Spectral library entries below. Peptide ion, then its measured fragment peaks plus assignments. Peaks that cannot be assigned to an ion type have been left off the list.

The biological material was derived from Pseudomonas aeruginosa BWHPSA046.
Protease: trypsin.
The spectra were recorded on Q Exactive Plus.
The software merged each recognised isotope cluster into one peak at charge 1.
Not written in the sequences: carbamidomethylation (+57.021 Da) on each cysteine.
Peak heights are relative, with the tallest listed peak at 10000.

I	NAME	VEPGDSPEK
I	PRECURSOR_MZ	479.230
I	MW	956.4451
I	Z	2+
m/z 70.066 (I=4077) "immonium P"
m/z 72.081 (I=2495) "immonium V"
m/z 84.045 (I=275) "immonium E-H2O"
m/z 84.082 (I=369) "immonium K-NH3"
m/z 102.055 (I=348) "immonium E"
m/z 129.102 (I=803) "y1-H2O+"
m/z 147.112 (I=619) "y1+"
m/z 201.123 (I=2900) "a2+"
m/z 229.118 (I=1364) "b2+"
m/z 270.110 (I=166) "int. PGD"
m/z 357.138 (I=165) "int. PGDS"
m/z 373.209 (I=712) "y3+"
m/z 460.238 (I=652) "y4+"
m/z 575.267 (I=184) "y5+"
m/z 583.235 (I=266) "int. PGDSPE"
m/z 632.286 (I=782) "y6+"
m/z 729.340 (I=10000) "y7+"
Conf.: near certain